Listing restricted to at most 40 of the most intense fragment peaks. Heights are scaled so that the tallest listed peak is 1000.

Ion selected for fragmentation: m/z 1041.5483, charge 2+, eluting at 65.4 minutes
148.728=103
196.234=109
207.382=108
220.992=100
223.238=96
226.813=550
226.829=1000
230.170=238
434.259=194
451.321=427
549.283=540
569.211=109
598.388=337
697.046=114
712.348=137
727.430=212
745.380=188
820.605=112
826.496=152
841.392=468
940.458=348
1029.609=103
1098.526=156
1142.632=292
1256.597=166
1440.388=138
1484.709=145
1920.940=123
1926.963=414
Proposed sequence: (+304.21)-EDYEVTGGTVEFK(+304.21)
Certainty: 99%
Other candidates: none
PTMs: a TMTpro tag on the N-terminus and a TMTpro tag on K13; Molecular formula: C81[13C]14H146N16[15N]4O31; Monoisotopic mass: 2081.0814 Da; Mass error: +0.3 ppm; Explained intensity: 50%; Bonds covered: 10 of 12; Precursor neutral mass: 2081.082 Da
Ion assignments:
- y1, 451.321
- y2, 598.388
- y3, 727.430
- y4, 826.496
- y8, 1142.632
- b1, 434.259
- b2, 549.283
- b3, 712.348
- b4, 841.392
- b5, 940.458
- b7, 1098.526
- b9, 1256.597
- b11, 1484.709

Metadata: The proteins underwent trypsin digestion. Instrument of acquisition: Orbitrap Fusion Lumos.